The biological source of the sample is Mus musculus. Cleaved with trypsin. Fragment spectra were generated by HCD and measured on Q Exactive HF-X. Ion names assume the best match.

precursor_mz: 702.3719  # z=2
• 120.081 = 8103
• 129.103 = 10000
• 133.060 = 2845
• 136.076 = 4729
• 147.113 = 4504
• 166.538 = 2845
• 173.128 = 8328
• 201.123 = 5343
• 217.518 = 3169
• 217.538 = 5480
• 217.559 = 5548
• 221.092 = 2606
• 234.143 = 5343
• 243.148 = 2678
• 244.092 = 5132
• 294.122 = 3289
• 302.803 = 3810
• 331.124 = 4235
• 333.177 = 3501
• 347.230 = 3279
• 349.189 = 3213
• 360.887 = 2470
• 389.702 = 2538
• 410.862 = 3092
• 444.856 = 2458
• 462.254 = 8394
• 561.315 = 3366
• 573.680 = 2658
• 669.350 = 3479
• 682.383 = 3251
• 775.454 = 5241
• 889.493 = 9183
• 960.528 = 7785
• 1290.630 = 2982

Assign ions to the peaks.
147.113 is y1, 234.143 is y2, 347.230 is y3, 462.254 is y4, 561.315 is y5, 775.454 is y7, 889.493 is y8, 960.528 is y9, 1290.630 is y12, 201.123 is b2, 129.103 is y1-H2O, 173.128 is a2, 244.092 is internal-DQ, 331.124 is internal-SDQ

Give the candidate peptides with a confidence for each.
LSDQANTLVDLSK
Estimated probability: 0.99

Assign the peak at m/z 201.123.
Assignment for m/z 201.123: b2, i.e. the first 2 residues (LS), charge 1+.

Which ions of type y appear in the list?
y1, y2, y3, y4, y5, y7, y8, y9 and y12.

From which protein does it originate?
Small conductance calcium-activated potassium channel protein 3 (Kcnn3, P58391), residues 622 to 634.